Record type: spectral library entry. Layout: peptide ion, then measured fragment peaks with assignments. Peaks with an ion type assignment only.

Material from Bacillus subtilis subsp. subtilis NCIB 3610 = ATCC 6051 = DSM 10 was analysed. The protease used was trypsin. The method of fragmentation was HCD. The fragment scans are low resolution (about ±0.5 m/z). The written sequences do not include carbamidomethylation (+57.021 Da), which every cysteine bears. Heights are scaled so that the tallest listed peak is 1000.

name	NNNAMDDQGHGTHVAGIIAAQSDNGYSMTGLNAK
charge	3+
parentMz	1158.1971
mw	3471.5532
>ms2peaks
218.19; 150 y2,
229.12; 731 b2,
326.08; 190 b3-NH3,
332.18; 347 y3,
343.17; 442 b3,
397.15; 232 b4-NH3,
414.13; 507 b4,
415.19; 160 b4 iso1,
445.22; 156 y4,
502.21; 482 y5,
503.17; 148 y5 iso1,
603.23; 399 y6,
660.06; 147 b6,
696.94; 379 b13^2+,
746.38; 262 b14^2+,
810.52; 1000 b16^2+,
821.23; 320 y8,
822.21; 145 y8 iso1,
923.40; 113 b18^2+,
958.91; 196 b19^2+,
984.47; 218 y9,
1041.37; 148 y10,
1102.11; 105 b22^2+,
1155.45; 165 y11
Conf.: 98%

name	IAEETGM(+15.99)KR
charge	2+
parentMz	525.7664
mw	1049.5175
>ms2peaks
314.10; 138 b3,
369.19; 121 y6^2+,
433.82; 788 y7^2+,
443.11; 145 b4,
469.21; 1000 y8^2+,
507.18; 331 y4,
516.95; 673 precursor-H2O^2+,
608.17; 566 y5,
609.08; 195 y5 iso1,
737.24; 408 y6,
738.29; 167 y6 iso1,
866.29; 677 y7,
867.30; 224 y7 iso1,
937.24; 180 y8
Conf.: 98%

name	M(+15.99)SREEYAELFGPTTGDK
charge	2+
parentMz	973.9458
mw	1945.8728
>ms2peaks
244.10; 231 y2-H2O,
262.14; 211 y2,
319.18; 363 y3,
420.18; 482 y4,
421.12; 75 y4 iso1,
521.15; 76 y5,
618.16; 382 y6,
619.21; 77 y6 iso1,
649.32; 105 b5,
657.26; 140 y7-H2O,
675.25; 1000 y7,
676.33; 216 y7 iso1,
822.32; 341 y8,
823.43; 146 y8 iso1,
900.89; 180 b16^2+ or y16^2+,
935.35; 137 y9,
1012.40; 202 b8,
1013.33; 93 b8 iso1,
1125.42; 245 b9,
1126.43; 100 b9 iso1,
1135.49; 99 y11
Conf.: 99%